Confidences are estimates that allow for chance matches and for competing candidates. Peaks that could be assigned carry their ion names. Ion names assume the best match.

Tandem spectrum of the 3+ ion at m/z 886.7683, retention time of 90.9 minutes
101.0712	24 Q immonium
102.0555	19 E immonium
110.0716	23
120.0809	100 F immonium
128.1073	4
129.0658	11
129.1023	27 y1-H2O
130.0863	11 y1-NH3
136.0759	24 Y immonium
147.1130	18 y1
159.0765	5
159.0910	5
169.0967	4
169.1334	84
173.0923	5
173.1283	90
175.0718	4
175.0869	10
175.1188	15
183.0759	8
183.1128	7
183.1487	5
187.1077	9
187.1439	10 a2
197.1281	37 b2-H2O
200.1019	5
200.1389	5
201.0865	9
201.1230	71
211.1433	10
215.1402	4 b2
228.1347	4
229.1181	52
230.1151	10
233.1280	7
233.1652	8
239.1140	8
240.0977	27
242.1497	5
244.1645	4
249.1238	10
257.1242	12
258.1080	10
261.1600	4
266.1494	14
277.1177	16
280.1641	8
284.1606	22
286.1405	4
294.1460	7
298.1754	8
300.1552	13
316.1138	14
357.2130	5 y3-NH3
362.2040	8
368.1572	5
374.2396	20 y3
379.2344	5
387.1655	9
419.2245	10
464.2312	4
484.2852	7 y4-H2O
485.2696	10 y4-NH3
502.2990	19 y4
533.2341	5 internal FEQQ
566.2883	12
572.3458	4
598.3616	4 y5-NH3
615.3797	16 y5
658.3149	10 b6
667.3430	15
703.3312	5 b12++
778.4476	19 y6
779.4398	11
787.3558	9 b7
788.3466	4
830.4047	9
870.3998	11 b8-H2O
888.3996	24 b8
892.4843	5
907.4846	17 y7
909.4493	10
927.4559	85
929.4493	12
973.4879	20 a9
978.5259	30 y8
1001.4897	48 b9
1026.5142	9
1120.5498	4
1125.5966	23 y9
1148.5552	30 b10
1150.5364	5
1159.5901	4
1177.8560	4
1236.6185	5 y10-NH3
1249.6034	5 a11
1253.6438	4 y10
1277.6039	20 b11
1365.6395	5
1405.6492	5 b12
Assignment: TLRDGDETLFEQQFAEYLQNLK
Certainty: 90%
Intensity explained: 42% | Protein match: Transient receptor potential cation channel protein painless (pain, Q9W0Y6) | Taxon: Drosophila melanogaster | Order not shown by the fragments: T1-L2, R3-D6, N20-L21

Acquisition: Species sampled: Drosophila melanogaster. Peptides were produced with trypsin as the protease. Instrument: Q Exactive (fragmentation by HCD).